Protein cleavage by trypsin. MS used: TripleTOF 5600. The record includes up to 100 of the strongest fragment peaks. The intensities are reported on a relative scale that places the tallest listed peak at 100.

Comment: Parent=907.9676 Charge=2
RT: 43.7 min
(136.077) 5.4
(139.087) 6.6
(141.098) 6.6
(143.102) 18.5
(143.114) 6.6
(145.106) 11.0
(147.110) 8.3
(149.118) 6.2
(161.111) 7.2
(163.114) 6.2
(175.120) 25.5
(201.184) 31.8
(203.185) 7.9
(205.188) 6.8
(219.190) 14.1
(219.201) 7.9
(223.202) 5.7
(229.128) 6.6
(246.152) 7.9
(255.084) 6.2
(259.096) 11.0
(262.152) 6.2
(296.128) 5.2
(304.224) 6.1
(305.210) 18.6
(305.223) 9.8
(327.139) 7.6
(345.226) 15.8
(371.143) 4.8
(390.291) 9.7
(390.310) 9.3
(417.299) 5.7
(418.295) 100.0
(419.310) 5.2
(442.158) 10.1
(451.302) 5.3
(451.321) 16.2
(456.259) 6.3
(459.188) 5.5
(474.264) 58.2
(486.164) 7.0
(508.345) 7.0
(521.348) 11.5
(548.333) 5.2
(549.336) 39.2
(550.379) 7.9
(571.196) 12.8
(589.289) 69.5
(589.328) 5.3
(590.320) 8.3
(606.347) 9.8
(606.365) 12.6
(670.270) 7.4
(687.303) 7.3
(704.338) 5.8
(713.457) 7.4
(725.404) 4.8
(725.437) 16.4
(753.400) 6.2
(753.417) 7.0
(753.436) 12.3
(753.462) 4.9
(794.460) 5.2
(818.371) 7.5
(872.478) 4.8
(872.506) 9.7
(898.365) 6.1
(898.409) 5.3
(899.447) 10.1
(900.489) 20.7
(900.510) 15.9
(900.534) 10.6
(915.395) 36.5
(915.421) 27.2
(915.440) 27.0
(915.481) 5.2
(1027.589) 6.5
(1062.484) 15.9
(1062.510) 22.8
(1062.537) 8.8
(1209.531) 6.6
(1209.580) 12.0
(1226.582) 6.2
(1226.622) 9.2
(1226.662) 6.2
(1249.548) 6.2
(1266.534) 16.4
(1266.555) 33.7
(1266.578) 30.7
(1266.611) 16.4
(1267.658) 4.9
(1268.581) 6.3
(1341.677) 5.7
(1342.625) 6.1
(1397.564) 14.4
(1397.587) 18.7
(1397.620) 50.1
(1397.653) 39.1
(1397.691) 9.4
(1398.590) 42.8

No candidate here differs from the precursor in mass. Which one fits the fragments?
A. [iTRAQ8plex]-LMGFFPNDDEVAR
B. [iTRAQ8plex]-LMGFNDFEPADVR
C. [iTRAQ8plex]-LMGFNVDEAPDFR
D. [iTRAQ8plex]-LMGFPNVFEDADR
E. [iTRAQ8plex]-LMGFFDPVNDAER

[iTRAQ8plex]-LMGFFPNDDEVAR, option A. b and y ions matched in the spectrum: 17 for A, 9 for B, 9 for C, 9 for D and 11 for E.

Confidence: 99%
Peak identities:
y1: 175.120
y2-NH3: 229.128
y2: 246.152
y3: 345.226
b1: 418.295
internal PNDD: 442.158
y4-H2O: 456.259
y4: 474.264
a2: 521.348
b2: 549.336
y5: 589.289
b3: 606.365
internal PNDDEV: 670.270
y6-NH3: 687.303
a4: 725.437
b4: 753.436
y7: 818.371
a5: 872.506
precursor-NH3^2+: 899.447
b5: 900.489
y8: 915.421
y9: 1062.484
y10: 1209.531
b8-NH3: 1209.580
b8: 1226.622
y11-NH3: 1249.548
y11: 1266.578
y12: 1397.620